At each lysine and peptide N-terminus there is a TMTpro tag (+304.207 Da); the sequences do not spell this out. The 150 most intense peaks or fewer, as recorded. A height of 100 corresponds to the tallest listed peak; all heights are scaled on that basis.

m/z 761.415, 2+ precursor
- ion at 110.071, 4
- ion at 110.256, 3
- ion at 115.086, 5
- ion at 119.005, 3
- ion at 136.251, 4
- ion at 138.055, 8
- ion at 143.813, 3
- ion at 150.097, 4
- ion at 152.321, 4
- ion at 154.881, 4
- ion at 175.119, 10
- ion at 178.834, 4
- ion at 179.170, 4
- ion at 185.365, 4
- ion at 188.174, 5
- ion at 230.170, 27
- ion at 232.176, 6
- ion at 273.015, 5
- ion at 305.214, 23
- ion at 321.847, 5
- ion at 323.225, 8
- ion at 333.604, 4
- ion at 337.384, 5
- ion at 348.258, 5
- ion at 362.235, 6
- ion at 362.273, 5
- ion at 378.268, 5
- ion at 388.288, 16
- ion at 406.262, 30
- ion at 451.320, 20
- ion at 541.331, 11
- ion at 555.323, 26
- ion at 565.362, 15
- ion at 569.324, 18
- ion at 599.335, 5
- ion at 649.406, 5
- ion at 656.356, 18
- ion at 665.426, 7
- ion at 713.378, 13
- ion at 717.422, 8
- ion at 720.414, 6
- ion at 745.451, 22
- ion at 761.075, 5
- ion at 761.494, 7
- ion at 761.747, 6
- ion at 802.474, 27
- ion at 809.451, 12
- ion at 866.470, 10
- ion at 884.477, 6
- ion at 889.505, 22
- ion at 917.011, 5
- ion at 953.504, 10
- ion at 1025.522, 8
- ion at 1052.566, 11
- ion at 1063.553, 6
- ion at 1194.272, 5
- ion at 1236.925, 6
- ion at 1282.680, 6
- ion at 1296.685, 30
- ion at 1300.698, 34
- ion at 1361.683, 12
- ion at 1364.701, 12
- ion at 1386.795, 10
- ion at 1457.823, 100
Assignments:
451.32,y1
565.36,y2
809.45,y4
866.47,y5
953.50,y6
406.26,b1
569.32,b2
656.36,b3
713.38,b4
745.45,y4-CH4SO
802.47,y5-CH4SO
889.51,y6-CH4SO
1052.57,y7-CH4SO
378.27,a1
541.33,a2
305.21,tag ion
Ranking:
  TYSGPM(+15.99)NK 0.99
Calculated mass: 1520.8154 Da; Intensity explained: 36%; Bond coverage: 6 of 7; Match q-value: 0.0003; Source protein: Protein POF1B (Pof1b, Q8K4L4); Order taken from the database: P5-M6

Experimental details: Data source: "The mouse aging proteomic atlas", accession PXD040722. The material is from Mus musculus. Recorded for this sample: strain: C57BL/6J; genotype: wild type; mixed in run: ages 6, 15, 24 and 30 months. The protease used was trypsin. The instrument was Orbitrap Fusion Lumos.